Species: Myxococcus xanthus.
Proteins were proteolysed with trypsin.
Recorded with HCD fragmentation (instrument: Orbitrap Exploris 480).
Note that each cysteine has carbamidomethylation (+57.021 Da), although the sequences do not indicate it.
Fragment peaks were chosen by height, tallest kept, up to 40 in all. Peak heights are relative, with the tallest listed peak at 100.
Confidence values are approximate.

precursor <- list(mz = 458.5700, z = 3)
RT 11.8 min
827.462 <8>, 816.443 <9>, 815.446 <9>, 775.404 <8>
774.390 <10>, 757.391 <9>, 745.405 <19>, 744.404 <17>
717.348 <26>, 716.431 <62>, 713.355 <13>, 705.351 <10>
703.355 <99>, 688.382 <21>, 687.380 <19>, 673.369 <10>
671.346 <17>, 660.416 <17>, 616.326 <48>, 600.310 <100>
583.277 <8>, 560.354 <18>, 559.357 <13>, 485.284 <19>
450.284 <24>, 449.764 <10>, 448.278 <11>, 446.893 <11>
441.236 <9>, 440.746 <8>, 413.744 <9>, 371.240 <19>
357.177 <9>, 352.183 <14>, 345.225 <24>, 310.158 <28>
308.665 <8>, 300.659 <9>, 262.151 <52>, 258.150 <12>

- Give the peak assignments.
  262.151,y2 +SR
616.326,y3 +K[Biotin]
308.665,y3++
703.355,y4 +S
352.183,y4++
774.390,y5 +A
371.240,b3 +RTL
485.284,b4 +N
600.310,b5 +D
300.659,b5++
671.346,b6 +A

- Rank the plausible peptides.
  RTLNDASK[Biotin]SR
Confidence: probable, 90%

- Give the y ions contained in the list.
  y2, y3, y4 and y5.